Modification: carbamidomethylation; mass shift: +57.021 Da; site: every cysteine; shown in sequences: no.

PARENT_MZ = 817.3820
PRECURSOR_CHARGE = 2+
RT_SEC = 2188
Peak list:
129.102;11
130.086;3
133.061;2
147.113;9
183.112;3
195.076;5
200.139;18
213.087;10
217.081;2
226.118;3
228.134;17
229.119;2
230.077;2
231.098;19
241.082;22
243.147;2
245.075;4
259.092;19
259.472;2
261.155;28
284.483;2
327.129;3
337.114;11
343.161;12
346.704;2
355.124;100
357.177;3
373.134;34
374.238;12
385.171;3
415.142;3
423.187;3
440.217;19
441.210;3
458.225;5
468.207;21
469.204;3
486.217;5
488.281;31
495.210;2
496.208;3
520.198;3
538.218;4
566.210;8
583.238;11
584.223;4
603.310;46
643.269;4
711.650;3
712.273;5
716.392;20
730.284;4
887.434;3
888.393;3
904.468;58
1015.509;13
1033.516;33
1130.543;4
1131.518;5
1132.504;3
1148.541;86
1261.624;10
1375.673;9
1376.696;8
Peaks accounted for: y1 +K (147.113) | y2 +N (261.155) | y3 +L (374.238) | y4 +N (488.281) | y5 +D (603.310) | y6 +I (716.392) | y8 +ST (904.468) | y9 +E (1033.516) | y10 +D (1148.541) | y11 +L (1261.624) | y12 +N (1375.673) | b2 +EE (259.092) | b3 +N (373.134) | b4 +L (486.217) | b6 +DE (730.284) | y1-H2O (129.102) | y1-NH3 (130.086) | y2-H2O (243.147) | y9-H2O (1015.509) | y10-NH3 (1131.518) | b2-H2O (241.082) | b3-H2O (355.124) | b4-H2O (468.207) | b5-H2O (583.238) | b5-NH3 (584.223) | b6-H2O (712.273) | a2 (231.098) | a4 (458.225) | int NL-CO (200.139) | int ES (217.081) | int NL (228.134) | int LD (229.119) | int DN (230.077) | int DE (245.075) | int NLD (343.161) | int ENL (357.177)
Rank 1: EENLDESTIDNLNK
Certainty: 99%
Also possible: none in contention
Modifications: none | Precursor error: +1.0 ppm | Source protein: Glutaminyl-peptide cyclotransferase (QPCT, Q16769) | Protein positions: 336-349 | Species: Homo sapiens | Observed mass: 1632.749 Da

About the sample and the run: In terms of species, the sample is from Homo sapiens. Acquired with HCD fragmentation.